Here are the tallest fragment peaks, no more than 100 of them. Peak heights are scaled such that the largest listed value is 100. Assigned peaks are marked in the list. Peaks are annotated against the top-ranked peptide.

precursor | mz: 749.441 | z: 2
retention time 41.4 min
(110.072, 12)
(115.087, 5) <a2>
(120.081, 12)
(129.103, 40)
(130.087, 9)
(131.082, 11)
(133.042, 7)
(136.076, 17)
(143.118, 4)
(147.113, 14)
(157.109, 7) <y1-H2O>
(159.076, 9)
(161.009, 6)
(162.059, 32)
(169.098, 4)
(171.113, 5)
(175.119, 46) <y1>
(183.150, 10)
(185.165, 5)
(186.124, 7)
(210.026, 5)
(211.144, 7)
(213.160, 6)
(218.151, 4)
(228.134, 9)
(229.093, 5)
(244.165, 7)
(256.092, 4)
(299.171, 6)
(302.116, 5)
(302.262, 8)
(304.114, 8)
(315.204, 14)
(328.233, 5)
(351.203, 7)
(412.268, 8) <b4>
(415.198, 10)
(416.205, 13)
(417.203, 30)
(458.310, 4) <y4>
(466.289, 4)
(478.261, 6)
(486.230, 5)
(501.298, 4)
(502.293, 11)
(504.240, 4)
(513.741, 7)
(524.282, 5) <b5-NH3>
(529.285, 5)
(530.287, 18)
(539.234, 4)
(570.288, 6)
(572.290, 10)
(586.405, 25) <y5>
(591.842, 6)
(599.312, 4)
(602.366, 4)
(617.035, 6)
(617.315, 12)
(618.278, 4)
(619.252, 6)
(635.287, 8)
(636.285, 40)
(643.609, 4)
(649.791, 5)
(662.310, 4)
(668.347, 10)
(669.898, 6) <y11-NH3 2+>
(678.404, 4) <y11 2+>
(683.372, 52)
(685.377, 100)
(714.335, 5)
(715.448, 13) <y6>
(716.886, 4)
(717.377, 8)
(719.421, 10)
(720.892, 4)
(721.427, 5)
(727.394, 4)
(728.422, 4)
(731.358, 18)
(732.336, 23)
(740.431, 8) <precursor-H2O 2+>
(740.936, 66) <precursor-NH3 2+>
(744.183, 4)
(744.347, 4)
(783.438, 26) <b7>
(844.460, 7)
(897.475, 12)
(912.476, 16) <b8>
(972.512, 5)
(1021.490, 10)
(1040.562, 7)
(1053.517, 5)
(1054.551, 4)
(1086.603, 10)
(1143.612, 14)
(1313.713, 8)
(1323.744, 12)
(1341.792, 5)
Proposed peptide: AAIRELEEKGLIR
Match confidence: high
Could also be: none in contention
Formula: C65H116N20O20 | Share of listed intensity explained: 21% | Bonds covered: 6 of 12 | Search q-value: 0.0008 | Protein match: 40S ribosomal protein S25 (Esi_0090_0028, D8LTW6) | Protein positions: 79-91 | Order taken from the database: I3-R4, E5-E7, G10-I12
Likely also present: GKGIFVNPASAAAPAK (2+, m/z 749.92): y1 147.11, b2 186.12, y2 218.15, y3 315.20, b6 602.37, y10 897.48, y12 1143.61

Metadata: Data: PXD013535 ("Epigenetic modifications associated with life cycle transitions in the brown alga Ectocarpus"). The specimen is from Ectocarpus siliculosus. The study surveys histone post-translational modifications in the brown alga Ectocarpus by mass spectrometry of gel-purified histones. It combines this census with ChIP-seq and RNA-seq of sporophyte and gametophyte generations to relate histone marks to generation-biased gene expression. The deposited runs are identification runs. Sample details: strain: Ec32; material: histones from isolated nuclei; extract: acid-extracted histones, SDS-PAGE gel band, protease digest. Enzymatic digestion was performed using trypsin. For these measurements the instrument was Q Exactive HF-X and fragmentation was done by HCD.